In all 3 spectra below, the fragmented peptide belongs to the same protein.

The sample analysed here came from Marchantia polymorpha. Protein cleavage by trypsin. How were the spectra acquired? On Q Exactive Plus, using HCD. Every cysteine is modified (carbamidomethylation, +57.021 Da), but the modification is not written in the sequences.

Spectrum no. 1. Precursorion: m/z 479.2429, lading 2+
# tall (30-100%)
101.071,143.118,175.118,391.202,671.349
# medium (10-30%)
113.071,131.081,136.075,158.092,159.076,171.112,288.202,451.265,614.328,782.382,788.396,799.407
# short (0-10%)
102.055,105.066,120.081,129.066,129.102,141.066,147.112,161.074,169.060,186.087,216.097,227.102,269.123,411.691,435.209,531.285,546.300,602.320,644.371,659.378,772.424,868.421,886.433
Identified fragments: y1 175.118, y2 288.202, y3 451.265, y4 614.328, y5 671.349, y6 799.407, y7 886.433, b2 159.076, y1-NH3 158.092, y6-NH3 782.382, y7-H2O 868.421, y7-NH3 2+ 435.209, b2-H2O 141.066, b3-H2O 269.123, a2 131.081, internal QG 186.087, internal SQ 216.097, immonium Q 101.071, immonium Y 136.075
Leading candidate: ASQGYYIR - secure

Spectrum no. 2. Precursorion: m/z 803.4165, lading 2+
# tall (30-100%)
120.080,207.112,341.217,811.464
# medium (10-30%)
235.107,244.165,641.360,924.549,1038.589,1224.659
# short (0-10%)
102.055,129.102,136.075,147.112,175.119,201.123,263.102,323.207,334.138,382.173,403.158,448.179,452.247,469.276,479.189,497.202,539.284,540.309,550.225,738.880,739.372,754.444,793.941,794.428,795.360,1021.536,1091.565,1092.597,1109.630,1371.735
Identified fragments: y1 147.112, y2 244.165, y3 341.217, y4 469.276, y5 540.309, y6 641.360, y7 754.444, y8 811.464, y9 924.549, y10 1038.589, y11 1109.630, y12 1224.659, y13 1371.735, b2 235.107, b3 382.173, b4 497.202, b7 795.360, y1-H2O 129.102, y3-H2O 323.207, y4-NH3 452.247, y11-NH3 1092.597, b4-H2O 479.189, b5-H2O 550.225, a2 207.112, internal FD 263.102, internal FDA 334.138, internal FDAN 448.179, immonium F 120.080
Leading candidate: SFFDANLGLTAQPPK - secure

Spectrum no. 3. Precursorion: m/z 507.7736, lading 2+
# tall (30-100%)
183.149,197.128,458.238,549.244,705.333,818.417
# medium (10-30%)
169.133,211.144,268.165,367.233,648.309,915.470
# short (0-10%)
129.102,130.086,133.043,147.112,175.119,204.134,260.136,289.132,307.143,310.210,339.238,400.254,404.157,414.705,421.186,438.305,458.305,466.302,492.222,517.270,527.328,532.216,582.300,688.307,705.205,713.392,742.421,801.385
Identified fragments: y1 147.112, y2 307.143, y3 421.186, y4 492.222, y5 549.244, y6 648.309, y7 705.333, y8 818.417, y9 915.470, y9 2+ 458.238, b2 197.128, b3 310.210, b4 367.233, b5 466.302, y1-H2O 129.102, y1-NH3 130.086, y2-H2O 289.132, y3-NH3 404.157, y5-NH3 532.216, y7-NH3 688.307, y8-NH3 801.385, a2 169.133, a4 339.238, a5 438.305, internal PI-CO 183.149, internal PI 211.144, internal PIG 268.165, immonium C(cam) 133.043
Leading candidate: VPIGVGANCK - secure

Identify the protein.
glucose-1-phosphate adenylyltransferase (AXG93_4080s1120, A0A176VWH1).

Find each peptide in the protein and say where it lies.
SFFDANLGLTAQPPK (422-436), VPIGVGANCK (522-531), ASQGYYIR (561-568).

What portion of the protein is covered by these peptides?
Residues covered: 33; residues in the protein: 586; coverage: 6%.